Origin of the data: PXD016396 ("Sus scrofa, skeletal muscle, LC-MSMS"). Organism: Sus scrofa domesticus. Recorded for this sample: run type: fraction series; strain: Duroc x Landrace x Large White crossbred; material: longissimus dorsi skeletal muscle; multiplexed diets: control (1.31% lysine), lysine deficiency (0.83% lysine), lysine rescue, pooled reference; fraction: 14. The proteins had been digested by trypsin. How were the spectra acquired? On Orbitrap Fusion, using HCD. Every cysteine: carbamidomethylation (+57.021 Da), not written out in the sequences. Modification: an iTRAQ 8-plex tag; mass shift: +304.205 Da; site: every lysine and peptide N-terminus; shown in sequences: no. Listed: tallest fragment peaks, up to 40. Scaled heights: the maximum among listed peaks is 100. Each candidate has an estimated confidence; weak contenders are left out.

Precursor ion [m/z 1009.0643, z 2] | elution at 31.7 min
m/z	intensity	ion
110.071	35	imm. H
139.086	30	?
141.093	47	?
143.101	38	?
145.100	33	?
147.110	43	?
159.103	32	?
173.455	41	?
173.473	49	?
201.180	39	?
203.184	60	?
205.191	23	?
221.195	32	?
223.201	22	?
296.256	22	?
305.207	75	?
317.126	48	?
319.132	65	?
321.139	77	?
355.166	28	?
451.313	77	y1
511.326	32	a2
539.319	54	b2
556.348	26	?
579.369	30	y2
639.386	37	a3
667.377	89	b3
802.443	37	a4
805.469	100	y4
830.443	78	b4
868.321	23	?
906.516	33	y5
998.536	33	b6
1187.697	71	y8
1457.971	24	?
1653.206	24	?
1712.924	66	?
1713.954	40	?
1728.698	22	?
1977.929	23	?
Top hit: PHQYPALTPEQK
Confidence: firm
Mods: only the fixed ones
Theoretical neutral mass: 2016.1254 Da
Cleavages seen: 8 of 11